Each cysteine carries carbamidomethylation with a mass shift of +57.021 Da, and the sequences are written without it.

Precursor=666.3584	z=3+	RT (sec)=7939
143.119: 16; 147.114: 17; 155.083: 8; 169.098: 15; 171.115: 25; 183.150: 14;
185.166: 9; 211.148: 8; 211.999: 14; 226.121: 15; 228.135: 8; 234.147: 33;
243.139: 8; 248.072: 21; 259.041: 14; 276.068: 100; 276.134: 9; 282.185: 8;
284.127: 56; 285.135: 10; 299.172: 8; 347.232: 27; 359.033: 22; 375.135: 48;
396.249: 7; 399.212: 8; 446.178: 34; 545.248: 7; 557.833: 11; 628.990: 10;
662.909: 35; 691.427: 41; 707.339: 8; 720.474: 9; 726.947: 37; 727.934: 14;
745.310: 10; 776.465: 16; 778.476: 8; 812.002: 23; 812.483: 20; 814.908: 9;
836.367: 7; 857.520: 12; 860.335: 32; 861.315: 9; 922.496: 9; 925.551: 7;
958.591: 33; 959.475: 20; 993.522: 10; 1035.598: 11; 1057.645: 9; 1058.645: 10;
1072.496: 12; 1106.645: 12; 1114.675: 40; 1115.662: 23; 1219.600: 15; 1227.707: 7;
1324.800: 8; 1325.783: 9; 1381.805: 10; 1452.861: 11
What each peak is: 399.212 -> y3 +HSR, 745.310 -> y6 +CAD, 860.335 -> y7 +D, 1072.496 -> y9 +LV, 211.148 -> b2 +LP, 282.185 -> b3 +A, 778.476 -> b8, 925.551 -> b9 +F, 707.339 -> y12-H2O^2+, 183.150 -> a2
Candidates:
- LPAINGIVFLVDCADHSR | tentative, 60%
- something unlisted | tentative, 40%
Precursor neutral mass: 1996.053 Da

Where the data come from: Organism(s): Homo sapiens. Proteins were digested with trypsin. MS/MS on Q Exactive, fragmentation by HCD.